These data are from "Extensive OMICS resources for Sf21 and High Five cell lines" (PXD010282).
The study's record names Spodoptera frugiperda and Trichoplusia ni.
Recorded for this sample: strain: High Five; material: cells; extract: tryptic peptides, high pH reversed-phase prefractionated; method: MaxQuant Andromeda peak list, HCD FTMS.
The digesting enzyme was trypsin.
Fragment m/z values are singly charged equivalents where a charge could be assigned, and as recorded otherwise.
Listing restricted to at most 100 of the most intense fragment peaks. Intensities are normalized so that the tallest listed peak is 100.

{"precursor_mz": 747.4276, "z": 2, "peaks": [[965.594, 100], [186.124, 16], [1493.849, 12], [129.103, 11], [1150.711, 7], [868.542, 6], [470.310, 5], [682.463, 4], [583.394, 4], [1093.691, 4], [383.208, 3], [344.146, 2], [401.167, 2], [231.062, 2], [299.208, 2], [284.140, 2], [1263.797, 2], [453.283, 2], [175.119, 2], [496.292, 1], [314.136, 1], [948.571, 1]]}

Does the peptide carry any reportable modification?
No, none to report.

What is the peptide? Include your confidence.
DDIGKPWVLPVVR
Match confidence: 0.99
Could also be: none close

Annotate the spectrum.
175.12 is y1 | 186.12 is int(GK) | 231.06 is b2 | 284.14 is int(PW) | 299.21 is int(IGK) | 344.15 is b3 | 383.21 is int(PWV) | 401.17 is b4 | 453.28 is y4-NH3 | 470.31 is y4 | 496.29 is int(PWVL) | 583.39 is y5 | 682.46 is y6 | 868.54 is y7 | 948.57 is y8-NH3 | 965.59 is y8 | 1093.69 is y9 | 1150.71 is y10 | 1263.80 is y11 | 1493.85 is precursor

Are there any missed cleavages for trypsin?
No missed cleavages.

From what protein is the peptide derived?
Aspartate aminotransferase (LOC113492937, A0A7E5VE02, Trichoplusia ni), residues 41 to 53.

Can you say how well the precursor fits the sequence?
The m/z calculates to 747.4274, so the error is +0.3 ppm.

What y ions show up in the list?
y1, y4, y5, y6, y7, y8, y9, y10 and y11.